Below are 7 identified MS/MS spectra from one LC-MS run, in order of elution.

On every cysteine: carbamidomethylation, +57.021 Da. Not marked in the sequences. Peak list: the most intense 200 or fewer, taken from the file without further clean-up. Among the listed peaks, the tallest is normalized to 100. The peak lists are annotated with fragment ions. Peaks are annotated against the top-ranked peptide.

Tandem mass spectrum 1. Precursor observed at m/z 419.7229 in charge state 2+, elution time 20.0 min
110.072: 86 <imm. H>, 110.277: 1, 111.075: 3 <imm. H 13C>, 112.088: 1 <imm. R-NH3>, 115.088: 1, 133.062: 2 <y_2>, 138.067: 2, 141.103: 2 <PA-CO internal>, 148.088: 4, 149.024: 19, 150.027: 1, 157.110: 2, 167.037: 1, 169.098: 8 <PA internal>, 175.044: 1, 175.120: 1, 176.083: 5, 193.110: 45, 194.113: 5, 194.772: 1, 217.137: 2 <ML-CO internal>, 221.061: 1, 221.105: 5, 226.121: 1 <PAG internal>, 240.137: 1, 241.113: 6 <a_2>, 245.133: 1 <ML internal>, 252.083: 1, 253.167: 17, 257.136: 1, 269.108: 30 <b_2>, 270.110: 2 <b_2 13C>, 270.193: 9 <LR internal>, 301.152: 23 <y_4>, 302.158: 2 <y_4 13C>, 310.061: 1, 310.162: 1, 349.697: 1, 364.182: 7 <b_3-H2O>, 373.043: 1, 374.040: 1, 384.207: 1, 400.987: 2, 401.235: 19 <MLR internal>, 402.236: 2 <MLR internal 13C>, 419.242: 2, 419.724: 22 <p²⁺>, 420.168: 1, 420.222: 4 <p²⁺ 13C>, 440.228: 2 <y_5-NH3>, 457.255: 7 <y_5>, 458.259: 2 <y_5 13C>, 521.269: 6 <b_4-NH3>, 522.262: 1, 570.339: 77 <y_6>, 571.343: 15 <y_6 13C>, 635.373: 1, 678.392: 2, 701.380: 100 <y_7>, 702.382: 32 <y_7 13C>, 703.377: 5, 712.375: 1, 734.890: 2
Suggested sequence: HMLRPAGG - high, 99%
Monoisotopic mass: 837.4279 Da
Bonds covered: 5 of 7

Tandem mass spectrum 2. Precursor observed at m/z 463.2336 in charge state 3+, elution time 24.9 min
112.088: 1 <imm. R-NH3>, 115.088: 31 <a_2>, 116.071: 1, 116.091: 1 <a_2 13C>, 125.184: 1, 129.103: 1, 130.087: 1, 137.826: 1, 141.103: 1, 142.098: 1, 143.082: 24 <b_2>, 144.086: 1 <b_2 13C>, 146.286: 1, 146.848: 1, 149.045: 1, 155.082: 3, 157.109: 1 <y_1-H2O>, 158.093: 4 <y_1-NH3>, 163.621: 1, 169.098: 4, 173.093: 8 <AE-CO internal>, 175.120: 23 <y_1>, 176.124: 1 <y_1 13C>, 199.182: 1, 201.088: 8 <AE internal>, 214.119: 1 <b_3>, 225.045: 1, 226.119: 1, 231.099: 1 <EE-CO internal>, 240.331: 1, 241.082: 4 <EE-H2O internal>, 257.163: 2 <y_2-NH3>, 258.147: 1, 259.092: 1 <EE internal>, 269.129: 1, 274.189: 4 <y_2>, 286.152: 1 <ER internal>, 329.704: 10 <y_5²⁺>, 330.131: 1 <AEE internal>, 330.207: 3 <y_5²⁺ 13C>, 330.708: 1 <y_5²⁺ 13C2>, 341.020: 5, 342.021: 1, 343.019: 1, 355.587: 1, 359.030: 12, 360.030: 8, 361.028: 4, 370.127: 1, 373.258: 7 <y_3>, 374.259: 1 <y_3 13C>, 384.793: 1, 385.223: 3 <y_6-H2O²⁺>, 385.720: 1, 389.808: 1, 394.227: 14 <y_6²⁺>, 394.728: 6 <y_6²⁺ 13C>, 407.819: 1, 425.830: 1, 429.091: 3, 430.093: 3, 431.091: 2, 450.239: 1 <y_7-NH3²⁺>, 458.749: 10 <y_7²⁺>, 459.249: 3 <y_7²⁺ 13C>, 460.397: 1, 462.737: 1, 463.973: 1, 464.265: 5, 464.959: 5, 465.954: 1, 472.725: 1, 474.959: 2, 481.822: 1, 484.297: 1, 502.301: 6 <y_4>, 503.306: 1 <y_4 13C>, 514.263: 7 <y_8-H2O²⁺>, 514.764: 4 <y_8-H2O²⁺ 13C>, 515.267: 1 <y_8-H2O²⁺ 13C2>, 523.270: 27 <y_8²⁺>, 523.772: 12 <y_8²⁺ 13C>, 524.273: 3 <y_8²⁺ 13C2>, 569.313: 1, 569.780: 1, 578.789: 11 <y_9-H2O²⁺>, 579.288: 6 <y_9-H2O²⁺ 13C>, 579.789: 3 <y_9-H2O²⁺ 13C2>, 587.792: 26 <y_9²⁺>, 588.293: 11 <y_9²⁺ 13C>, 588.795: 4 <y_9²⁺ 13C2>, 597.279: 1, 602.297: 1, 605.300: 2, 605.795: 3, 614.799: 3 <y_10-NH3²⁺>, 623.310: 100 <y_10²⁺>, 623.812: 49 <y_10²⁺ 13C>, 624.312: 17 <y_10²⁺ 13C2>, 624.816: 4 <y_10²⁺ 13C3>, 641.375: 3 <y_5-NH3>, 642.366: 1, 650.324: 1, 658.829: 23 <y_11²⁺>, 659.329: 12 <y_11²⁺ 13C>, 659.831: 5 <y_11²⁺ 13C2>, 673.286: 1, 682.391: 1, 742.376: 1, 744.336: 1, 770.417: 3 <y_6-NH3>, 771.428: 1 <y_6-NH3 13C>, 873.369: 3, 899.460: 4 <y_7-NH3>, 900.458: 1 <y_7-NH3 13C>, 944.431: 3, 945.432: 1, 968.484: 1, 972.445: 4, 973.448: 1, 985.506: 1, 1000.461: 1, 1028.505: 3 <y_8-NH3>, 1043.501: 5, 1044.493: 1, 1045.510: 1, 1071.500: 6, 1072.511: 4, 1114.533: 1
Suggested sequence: AAAEEEEREVVR - high, 99%
Monoisotopic mass: 1386.6739 Da
Bonds covered: 11 of 11

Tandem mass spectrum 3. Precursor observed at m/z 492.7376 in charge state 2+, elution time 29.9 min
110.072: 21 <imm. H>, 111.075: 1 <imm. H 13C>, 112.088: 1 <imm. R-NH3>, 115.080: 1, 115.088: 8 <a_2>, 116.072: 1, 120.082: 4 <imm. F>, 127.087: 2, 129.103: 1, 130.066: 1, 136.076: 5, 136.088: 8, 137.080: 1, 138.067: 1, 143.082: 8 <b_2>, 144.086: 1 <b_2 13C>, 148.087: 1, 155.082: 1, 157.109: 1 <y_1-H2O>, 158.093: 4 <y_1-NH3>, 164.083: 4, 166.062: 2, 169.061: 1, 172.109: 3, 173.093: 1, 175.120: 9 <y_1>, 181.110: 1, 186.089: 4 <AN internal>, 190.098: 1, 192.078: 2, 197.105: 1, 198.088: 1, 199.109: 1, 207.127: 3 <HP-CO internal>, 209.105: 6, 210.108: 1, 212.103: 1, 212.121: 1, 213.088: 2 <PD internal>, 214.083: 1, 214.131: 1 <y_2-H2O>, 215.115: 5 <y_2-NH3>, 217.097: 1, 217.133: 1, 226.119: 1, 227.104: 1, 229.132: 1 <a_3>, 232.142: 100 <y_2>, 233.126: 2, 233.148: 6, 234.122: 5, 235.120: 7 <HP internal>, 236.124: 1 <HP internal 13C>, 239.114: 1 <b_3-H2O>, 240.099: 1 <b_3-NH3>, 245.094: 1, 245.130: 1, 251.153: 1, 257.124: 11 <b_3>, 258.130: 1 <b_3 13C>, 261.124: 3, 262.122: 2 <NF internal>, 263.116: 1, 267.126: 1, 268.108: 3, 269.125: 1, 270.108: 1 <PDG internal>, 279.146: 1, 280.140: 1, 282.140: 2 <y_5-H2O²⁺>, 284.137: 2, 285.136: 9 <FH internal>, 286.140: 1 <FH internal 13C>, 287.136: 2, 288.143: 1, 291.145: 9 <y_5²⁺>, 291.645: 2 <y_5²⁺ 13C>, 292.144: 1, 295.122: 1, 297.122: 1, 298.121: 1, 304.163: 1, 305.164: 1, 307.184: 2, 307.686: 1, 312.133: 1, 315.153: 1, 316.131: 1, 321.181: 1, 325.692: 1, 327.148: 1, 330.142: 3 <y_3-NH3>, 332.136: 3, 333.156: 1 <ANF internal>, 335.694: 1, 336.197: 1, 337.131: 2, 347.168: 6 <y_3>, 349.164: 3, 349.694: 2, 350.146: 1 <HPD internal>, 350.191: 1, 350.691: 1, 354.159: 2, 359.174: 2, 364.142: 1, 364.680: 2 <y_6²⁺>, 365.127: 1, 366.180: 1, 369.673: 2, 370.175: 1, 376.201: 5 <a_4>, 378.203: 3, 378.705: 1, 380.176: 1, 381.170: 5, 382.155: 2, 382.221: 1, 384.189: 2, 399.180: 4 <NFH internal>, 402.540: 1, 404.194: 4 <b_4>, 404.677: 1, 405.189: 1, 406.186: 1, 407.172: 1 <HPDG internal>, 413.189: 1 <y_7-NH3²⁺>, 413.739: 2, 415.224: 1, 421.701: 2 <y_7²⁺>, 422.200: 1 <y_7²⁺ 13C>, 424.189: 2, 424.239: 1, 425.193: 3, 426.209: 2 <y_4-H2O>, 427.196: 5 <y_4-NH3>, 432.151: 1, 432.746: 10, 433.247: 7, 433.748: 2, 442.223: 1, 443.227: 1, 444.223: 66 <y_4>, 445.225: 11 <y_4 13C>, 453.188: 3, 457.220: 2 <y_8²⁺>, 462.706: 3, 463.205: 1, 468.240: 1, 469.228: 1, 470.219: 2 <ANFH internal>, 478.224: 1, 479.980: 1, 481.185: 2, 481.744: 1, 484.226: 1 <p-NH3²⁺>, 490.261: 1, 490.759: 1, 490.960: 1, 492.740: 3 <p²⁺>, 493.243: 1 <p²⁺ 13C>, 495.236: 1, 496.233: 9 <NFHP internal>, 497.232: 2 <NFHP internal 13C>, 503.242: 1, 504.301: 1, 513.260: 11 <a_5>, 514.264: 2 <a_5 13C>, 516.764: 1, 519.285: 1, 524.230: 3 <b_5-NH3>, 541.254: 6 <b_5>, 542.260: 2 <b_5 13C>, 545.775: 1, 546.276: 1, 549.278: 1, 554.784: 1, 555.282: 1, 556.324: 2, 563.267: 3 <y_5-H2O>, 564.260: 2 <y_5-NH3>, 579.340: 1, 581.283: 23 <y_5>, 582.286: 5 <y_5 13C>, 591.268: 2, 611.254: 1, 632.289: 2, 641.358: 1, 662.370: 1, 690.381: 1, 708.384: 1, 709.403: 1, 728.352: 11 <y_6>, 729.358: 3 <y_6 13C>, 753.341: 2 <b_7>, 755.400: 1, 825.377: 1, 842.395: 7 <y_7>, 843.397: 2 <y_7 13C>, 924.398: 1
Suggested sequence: AANFHPDGR - high, 99%
Monoisotopic mass: 983.4573 Da
Bonds covered: 8 of 8

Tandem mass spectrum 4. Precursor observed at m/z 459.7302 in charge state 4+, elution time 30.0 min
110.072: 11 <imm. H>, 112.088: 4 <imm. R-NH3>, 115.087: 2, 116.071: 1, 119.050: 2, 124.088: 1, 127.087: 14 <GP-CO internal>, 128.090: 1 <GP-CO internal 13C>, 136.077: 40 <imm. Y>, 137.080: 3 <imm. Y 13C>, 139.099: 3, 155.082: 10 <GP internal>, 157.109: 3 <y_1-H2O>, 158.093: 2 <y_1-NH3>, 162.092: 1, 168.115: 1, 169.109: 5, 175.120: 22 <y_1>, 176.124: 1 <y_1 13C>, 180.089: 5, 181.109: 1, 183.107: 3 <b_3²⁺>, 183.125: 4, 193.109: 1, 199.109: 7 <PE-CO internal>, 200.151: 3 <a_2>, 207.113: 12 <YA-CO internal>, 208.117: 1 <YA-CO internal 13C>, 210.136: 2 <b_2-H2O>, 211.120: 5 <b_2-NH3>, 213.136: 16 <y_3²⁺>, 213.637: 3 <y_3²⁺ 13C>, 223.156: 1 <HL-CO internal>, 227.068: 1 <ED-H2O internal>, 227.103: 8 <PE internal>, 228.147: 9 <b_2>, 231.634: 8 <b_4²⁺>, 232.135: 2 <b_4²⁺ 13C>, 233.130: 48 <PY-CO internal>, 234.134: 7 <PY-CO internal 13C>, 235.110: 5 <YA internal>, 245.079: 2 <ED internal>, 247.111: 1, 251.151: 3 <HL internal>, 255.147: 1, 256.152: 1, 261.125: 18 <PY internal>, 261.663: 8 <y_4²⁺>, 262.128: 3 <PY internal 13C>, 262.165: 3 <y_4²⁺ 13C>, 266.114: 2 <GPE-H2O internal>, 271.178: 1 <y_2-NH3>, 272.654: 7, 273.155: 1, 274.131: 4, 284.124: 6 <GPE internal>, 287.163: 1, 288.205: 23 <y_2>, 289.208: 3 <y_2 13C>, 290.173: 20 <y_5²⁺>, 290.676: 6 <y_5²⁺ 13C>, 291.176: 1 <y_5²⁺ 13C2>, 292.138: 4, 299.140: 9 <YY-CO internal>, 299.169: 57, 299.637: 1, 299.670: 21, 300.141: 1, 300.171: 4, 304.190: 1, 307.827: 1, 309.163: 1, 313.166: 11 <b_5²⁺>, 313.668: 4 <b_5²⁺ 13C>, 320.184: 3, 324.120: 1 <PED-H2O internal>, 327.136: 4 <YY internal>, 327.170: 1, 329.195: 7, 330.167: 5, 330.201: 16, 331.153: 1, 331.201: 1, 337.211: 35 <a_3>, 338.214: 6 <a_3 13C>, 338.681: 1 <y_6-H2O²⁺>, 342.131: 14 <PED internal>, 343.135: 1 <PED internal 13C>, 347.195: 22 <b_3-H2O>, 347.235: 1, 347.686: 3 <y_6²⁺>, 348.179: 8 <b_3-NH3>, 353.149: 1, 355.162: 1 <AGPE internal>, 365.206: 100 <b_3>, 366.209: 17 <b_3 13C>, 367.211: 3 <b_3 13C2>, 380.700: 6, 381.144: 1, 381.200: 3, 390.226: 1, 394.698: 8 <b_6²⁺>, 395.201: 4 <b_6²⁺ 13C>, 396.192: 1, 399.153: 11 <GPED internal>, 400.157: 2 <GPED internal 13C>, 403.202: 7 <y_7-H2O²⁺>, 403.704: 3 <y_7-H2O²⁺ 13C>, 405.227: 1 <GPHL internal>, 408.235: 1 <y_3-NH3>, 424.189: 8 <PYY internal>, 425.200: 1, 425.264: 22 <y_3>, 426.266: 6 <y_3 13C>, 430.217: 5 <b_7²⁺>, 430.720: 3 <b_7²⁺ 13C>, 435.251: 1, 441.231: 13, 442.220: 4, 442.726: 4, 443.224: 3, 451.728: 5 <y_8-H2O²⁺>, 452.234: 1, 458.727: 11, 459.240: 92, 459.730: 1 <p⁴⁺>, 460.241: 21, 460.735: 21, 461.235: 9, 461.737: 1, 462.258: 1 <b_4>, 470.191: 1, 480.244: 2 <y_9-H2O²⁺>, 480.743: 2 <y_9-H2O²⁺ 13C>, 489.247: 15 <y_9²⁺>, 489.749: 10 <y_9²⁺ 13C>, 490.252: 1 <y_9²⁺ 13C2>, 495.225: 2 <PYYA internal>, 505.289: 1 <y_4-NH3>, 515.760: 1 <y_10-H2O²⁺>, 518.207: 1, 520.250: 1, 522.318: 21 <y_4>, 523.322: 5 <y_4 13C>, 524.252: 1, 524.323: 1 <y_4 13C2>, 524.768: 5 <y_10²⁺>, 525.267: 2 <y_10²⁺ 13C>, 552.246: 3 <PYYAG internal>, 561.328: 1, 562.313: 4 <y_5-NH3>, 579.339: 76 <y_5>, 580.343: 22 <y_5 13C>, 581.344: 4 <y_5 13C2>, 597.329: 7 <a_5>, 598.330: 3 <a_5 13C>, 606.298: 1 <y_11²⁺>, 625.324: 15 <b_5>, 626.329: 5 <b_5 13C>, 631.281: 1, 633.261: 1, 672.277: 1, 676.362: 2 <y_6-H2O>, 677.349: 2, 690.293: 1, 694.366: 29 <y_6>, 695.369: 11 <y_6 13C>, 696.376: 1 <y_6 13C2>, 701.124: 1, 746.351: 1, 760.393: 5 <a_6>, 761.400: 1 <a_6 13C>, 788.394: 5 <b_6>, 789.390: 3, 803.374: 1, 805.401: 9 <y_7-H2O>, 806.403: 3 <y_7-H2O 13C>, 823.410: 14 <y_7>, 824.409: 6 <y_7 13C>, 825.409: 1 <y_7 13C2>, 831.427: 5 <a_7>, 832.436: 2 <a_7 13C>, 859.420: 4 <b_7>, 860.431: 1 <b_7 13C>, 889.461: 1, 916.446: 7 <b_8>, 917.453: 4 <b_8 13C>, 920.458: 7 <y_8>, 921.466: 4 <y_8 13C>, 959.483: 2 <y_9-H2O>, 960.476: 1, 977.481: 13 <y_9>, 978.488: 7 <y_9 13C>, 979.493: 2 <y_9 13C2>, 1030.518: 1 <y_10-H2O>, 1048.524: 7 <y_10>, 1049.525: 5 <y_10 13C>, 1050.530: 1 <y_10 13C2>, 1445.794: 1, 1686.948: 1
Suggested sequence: RAHPYYAGPEDGPHLR - high, 99%
Monoisotopic mass: 1834.8863 Da
Bonds covered: 14 of 15

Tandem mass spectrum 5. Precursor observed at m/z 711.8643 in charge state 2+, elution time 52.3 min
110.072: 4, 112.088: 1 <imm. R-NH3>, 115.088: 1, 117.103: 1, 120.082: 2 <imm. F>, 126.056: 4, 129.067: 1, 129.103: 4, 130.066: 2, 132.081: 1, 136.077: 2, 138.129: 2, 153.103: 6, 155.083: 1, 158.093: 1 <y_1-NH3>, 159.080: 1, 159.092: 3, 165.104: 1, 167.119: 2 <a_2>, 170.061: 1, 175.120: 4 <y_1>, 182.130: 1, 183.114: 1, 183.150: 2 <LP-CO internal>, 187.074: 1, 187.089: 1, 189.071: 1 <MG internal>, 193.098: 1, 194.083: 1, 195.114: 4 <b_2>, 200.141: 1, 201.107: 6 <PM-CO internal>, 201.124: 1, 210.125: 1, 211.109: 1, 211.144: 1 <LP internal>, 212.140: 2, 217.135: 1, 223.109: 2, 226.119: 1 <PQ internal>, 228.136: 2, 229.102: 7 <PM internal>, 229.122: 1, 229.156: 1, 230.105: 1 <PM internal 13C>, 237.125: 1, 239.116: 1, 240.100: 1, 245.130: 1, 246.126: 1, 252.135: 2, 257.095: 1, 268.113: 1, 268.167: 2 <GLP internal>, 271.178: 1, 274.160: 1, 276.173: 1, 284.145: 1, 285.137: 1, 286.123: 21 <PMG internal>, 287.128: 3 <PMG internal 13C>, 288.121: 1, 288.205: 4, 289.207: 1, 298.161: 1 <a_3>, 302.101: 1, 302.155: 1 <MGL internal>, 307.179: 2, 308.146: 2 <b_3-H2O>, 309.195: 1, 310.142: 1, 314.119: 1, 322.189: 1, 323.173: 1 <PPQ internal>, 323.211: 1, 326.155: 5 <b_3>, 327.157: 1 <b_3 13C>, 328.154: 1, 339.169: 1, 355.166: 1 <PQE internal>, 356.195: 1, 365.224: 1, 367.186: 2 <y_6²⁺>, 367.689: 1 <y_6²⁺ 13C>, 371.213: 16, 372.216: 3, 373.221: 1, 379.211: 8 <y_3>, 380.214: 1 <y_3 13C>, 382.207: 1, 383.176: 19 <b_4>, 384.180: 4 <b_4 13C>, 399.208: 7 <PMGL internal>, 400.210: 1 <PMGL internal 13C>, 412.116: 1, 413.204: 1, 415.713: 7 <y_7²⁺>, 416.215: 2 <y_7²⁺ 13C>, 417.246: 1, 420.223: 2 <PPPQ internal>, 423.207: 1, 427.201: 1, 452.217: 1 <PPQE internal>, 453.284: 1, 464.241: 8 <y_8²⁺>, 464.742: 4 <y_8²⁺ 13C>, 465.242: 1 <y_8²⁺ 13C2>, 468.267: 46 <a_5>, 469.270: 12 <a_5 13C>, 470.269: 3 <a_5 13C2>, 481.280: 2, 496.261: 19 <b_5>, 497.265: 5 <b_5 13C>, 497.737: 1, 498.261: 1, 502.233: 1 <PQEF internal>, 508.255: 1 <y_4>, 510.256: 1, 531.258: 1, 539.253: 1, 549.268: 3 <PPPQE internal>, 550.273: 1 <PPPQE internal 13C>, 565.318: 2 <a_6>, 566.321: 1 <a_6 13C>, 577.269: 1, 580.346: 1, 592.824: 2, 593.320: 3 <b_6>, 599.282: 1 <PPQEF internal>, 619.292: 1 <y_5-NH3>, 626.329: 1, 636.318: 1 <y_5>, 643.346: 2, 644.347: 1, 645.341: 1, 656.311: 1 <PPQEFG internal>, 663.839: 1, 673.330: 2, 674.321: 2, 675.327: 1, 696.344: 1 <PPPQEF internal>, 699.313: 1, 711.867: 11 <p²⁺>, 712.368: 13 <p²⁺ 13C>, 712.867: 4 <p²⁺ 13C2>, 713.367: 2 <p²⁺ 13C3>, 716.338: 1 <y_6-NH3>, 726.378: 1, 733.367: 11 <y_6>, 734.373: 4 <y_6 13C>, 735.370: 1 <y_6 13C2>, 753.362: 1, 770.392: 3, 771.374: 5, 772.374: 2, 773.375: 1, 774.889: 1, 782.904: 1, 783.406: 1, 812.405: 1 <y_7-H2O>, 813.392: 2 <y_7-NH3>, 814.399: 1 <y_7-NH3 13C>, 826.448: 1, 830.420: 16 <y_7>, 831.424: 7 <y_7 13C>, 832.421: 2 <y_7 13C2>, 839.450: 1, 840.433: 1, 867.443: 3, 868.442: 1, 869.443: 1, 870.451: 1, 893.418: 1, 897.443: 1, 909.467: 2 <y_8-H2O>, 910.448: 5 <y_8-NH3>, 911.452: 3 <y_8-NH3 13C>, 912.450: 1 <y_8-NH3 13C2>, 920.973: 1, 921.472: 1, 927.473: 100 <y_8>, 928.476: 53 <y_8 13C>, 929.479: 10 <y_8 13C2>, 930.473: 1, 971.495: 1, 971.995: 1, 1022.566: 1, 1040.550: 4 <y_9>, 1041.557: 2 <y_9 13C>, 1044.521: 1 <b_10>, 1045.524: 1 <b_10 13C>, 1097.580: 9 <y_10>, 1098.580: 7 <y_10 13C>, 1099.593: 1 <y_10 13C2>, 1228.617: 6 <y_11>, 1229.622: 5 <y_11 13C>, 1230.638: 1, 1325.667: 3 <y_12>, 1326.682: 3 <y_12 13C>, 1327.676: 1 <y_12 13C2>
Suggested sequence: PPMGLPPPQEFGR - high, 99%
Monoisotopic mass: 1421.7126 Da
Bonds covered: 11 of 12

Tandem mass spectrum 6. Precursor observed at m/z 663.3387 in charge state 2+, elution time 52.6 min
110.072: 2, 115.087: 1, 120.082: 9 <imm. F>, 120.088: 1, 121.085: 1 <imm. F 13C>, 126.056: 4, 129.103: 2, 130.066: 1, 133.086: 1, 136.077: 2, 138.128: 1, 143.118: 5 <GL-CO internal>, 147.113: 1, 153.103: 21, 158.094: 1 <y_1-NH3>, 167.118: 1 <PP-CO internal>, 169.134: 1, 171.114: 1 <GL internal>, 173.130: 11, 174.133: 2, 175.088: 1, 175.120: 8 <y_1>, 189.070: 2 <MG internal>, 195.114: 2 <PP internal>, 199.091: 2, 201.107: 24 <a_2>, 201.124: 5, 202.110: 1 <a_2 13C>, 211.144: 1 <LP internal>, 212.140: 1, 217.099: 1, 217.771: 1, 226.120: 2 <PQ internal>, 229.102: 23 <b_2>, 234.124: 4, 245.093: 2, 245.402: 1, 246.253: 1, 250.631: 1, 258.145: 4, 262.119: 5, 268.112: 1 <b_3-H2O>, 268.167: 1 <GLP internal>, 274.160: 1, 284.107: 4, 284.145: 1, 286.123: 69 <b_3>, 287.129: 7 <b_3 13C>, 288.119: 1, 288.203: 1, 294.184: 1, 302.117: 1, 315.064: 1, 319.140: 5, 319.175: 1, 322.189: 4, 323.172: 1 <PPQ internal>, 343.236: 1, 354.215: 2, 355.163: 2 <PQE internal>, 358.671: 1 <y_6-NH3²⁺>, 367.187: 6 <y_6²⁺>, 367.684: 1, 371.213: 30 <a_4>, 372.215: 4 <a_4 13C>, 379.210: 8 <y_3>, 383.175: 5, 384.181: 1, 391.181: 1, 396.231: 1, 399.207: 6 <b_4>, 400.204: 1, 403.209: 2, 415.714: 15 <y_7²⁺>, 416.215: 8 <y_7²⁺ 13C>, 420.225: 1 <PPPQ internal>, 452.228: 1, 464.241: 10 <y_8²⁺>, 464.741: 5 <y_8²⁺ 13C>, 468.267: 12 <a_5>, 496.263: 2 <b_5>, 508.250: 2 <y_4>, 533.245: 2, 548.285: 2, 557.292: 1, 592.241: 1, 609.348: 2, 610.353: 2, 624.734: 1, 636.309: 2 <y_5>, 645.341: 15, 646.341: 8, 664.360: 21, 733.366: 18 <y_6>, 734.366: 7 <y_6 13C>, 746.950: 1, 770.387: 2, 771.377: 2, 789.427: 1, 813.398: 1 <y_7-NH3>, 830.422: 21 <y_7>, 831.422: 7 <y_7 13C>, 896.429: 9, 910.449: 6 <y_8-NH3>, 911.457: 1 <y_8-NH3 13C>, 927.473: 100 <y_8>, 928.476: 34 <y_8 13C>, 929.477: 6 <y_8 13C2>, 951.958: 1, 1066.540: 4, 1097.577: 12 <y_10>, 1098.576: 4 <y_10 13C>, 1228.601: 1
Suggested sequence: PMGLPPPQEFGR - high, 99%
Monoisotopic mass: 1324.6598 Da
Bonds covered: 9 of 11

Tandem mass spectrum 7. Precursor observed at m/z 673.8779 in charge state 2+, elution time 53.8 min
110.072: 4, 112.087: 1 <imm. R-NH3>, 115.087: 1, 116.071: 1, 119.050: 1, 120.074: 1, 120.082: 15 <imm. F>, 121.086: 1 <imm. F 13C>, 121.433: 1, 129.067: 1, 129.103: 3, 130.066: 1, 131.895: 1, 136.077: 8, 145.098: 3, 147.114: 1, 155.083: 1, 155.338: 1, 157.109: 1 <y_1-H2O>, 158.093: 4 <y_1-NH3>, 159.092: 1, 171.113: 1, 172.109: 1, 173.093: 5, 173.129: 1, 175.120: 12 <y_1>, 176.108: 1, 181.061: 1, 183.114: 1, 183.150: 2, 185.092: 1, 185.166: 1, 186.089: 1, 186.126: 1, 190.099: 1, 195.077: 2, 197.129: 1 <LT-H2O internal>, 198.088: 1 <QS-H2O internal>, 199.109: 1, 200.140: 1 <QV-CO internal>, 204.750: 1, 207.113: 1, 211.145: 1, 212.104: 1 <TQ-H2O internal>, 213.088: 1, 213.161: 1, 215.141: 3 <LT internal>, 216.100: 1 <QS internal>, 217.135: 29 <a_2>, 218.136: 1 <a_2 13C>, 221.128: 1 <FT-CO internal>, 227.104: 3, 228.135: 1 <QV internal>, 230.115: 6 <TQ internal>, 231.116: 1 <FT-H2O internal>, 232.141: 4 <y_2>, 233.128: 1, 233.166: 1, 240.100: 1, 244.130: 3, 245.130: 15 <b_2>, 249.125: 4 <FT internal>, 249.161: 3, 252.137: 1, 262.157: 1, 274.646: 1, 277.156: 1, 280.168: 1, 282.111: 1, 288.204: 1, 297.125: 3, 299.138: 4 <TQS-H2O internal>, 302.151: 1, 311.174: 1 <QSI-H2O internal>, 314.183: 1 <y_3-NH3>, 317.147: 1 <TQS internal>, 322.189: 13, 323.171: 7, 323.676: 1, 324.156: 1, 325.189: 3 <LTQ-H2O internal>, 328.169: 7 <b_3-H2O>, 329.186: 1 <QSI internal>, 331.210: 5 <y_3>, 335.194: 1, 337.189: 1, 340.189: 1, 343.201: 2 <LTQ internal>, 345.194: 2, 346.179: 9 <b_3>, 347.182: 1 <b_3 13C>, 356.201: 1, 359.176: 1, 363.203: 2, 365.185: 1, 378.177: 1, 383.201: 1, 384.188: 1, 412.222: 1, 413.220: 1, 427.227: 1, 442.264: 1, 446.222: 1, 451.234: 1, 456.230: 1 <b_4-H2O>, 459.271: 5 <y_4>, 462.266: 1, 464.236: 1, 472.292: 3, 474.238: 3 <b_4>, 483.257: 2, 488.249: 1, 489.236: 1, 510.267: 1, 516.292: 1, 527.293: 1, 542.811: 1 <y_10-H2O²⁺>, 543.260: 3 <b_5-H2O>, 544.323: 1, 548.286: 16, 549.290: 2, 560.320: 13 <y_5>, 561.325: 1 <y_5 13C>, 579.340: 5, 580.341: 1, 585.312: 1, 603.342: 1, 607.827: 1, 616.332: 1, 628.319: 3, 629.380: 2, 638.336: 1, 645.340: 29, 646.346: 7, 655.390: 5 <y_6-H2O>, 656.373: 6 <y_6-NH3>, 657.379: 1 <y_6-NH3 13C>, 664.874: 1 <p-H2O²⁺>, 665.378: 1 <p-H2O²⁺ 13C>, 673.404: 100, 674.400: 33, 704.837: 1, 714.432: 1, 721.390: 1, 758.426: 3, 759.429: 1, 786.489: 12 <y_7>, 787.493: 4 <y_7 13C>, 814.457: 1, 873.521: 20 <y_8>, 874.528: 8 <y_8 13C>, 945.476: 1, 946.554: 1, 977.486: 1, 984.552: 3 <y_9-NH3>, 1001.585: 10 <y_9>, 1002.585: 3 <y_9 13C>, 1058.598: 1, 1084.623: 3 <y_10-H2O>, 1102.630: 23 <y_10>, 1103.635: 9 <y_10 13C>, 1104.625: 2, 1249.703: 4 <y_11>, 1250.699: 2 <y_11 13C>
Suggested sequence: PFTQSILTQVGR - high, 99%
Monoisotopic mass: 1345.7354 Da
Bonds covered: 10 of 11

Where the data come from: Sample: Homo sapiens. The experiment used HCD for fragmentation.